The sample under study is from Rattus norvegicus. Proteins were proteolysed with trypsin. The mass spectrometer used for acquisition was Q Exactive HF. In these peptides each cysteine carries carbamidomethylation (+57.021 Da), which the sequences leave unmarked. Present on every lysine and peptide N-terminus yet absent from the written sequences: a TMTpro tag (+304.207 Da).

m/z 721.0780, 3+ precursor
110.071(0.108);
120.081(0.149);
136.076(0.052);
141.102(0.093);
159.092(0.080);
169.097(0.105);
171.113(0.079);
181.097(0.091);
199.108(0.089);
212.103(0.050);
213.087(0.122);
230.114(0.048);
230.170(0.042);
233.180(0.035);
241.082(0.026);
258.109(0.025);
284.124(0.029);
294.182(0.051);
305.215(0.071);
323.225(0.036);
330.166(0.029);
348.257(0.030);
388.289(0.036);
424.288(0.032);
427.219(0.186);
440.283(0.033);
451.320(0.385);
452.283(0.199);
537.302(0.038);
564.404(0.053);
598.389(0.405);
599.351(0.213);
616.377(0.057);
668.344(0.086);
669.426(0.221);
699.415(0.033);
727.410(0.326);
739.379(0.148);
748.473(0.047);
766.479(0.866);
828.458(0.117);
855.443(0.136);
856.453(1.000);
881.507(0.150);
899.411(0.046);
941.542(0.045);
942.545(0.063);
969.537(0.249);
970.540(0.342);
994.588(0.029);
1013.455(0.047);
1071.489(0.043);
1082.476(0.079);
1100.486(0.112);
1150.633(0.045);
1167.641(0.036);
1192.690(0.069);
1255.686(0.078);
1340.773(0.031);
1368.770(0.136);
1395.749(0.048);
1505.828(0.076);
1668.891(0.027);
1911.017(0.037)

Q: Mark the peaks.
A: 120.081 = imm F, 141.102 = internal PA-CO, 169.097 = internal PA, 171.113 = internal PT-CO, 181.097 = internal PT-H2O, 199.108 = internal PT, 213.087 = internal DP, 230.114 = internal QE-CO, 258.109 = internal QE, 284.124 = internal DPA, 305.215 = whole tag, 330.166 = internal TLD, 424.288 = a1, 427.219 = internal PTLD, 451.320 = y1, 452.283 = b1, 598.389 = y2, 599.351 = b2, 669.426 = y3, 699.415 = a3, 727.410 = b3, 748.473 = y4-H2O, 766.479 = y4, 828.458 = a4, 856.453 = b4, 881.507 = y5, 941.542 = a5, 969.537 = b5, 994.588 = y6, 1167.641 = b7, 1192.690 = y8, 1395.749 = b9

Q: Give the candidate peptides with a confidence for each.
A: FFQELPTLDPAFK
Posterior probability: 0.99

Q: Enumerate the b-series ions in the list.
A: b1, b2, b3, b4, b5, b7 and b9.

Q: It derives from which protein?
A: Pyridoxal-dependent decarboxylase domain-containing protein 1 (Pdxdc1, A0A1W2Q6L1), residues 431 to 443.